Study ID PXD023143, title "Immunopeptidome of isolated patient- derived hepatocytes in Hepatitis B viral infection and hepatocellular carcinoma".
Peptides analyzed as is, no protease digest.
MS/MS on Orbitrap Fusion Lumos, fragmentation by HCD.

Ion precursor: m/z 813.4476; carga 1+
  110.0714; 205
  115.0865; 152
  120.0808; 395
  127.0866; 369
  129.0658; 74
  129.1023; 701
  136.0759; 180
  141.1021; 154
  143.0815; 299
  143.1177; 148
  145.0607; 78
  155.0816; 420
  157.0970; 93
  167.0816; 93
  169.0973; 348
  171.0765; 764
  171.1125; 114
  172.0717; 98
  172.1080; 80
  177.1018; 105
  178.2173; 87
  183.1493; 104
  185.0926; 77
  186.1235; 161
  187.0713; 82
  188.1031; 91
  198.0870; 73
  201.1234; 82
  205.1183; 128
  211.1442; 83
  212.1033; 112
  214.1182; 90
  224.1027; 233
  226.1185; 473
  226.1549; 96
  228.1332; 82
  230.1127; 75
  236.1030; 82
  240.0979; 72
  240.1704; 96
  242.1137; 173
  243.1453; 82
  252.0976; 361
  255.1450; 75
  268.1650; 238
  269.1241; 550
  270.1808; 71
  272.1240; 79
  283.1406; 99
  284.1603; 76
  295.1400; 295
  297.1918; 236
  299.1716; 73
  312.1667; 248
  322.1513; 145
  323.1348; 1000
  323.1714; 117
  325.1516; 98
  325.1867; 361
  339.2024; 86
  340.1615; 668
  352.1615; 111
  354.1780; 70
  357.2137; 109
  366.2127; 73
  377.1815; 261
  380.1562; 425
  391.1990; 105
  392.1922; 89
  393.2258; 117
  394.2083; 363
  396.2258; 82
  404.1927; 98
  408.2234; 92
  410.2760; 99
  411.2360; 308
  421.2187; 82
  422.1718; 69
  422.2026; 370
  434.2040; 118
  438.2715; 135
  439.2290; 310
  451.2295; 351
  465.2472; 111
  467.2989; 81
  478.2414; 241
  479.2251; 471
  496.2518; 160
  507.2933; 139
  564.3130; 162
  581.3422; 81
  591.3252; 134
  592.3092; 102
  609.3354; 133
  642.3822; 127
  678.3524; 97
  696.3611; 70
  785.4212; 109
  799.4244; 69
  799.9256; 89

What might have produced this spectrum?
NGPAVGISV, confident

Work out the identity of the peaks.
172.0717 b2, 205.1183 y2, 226.1185 int GPA, 228.1332 int AVG, 268.1650 int PAV, 269.1241 b3, 270.1808 int VGI, 312.1667 a4, 322.1513 b4-H2O, 323.1348 b4-NH3, 325.1867 int GPAV, 340.1615 b4, 357.2137 y4-H2O, 411.2360 a5, 421.2187 b5-H2O, 422.2026 b5-NH3, 438.2715 int PAVGI, 439.2290 b5, 478.2414 b6-H2O, 479.2251 b6-NH3, 496.2518 b6, 581.3422 a7, 591.3252 b7-H2O, 592.3092 b7-NH3, 609.3354 b7, 642.3822 y7, 678.3524 b8-H2O, 696.3611 b8

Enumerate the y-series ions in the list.
y2 and y7.

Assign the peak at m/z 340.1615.
Peak m/z 340.1615 -> b4: the first 4 residues (NGPA), charge 1+.

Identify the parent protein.
Enoyl-CoA delta isomerase 2 (ECI2, O75521), residues 243 to 251.

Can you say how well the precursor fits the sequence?
The m/z calculates to 813.4465, so the error is +1.4 ppm.